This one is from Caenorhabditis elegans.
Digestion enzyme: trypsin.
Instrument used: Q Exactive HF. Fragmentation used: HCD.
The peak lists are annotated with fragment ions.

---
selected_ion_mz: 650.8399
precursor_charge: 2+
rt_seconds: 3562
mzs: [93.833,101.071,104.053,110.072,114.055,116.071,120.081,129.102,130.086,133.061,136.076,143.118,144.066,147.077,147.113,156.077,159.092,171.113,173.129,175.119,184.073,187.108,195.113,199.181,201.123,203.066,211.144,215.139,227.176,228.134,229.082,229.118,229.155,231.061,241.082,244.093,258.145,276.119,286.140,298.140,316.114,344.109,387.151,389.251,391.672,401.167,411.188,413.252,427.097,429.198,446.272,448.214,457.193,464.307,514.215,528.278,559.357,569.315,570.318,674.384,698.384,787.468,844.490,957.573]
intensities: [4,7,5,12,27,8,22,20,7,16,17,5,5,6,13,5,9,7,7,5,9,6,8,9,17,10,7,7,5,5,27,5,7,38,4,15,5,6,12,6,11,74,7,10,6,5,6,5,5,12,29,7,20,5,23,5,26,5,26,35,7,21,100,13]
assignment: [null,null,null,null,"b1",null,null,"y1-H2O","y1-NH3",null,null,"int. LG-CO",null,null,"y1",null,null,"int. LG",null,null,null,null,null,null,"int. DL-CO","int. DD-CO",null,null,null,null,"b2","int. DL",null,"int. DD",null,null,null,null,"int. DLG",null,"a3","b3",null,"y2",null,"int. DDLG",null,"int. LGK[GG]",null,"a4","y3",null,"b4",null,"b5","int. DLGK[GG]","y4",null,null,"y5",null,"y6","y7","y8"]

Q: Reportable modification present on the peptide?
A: Yes. On the peptide: acetylation on the N-terminus and a diglycine remnant of ubiquitin on K10.

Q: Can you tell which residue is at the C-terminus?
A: Lysine (K)

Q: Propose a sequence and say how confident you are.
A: [Acetyl]-ADDLGLDLGK[GG]K
Conf.: 0.99
Could also be: n/a

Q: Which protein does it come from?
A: Eukaryotic translation initiation factor 2 subunit 2 (eif-2beta, Q21230), residues 2 to 12.

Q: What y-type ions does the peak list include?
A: y1, y2, y3, y4, y5, y6, y7 and y8.